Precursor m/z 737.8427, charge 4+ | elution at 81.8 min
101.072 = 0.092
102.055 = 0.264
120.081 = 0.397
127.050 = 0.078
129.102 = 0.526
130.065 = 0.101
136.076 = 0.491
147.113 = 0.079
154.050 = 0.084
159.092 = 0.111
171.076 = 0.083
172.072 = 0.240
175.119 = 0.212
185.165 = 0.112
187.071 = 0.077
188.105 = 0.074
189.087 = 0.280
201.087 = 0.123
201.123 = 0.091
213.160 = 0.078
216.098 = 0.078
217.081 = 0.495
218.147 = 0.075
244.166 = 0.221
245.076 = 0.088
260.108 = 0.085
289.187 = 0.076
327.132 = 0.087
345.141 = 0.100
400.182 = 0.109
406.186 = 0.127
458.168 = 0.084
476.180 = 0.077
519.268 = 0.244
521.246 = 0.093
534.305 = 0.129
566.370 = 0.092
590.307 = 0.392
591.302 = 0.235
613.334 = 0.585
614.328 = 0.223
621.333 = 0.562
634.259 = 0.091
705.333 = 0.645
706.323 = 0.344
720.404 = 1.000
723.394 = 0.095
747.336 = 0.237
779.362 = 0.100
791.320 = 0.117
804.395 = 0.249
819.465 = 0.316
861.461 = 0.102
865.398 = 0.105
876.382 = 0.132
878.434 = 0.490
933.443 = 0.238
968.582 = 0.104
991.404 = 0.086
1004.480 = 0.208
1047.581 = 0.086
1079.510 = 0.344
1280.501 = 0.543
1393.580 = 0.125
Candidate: SEAGMVTDPVTC[+57.0215]RPDNTLAQ[+0.9840]VDALC[+57.0215]AR [0.90]
PTMs: carbamidomethylation on C12, deamidation on Q20 and carbamidomethylation on C25
Error: -1.9 ppm
Explained intensity: 31%
Cleavages seen: 12 of 26
Residues whose order the peaks leave open: S1-E2, A3-G4, V6-D8, P9-L18, C25-A26
Fragment ions: 102.06 is Imm-E, 175.12 is y1, 189.09 is a2, 217.08 is b2, 260.11 is int AGM, 327.13 is b4-H2O, 345.14 is b4, 406.19 is y3, 458.17 is b5-H2O, 476.18 is b5, 519.27 is y4, 590.31 is y5, 705.33 is y6, 791.32 is b8, 804.40 is y7, 933.44 is y8, 1004.48 is y9, 1079.51 is y19++

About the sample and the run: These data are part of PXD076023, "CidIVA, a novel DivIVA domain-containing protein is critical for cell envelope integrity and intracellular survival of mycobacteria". Sample details: organism: Mycobacterium smegmatis; material: cell lysate immunoprecipitate; treatment: anti-FLAG pull-down; time: 12 h growth. Cleavage enzyme: trypsin. Mass spectrometer: orbitrap. Fragmentation method: HCD.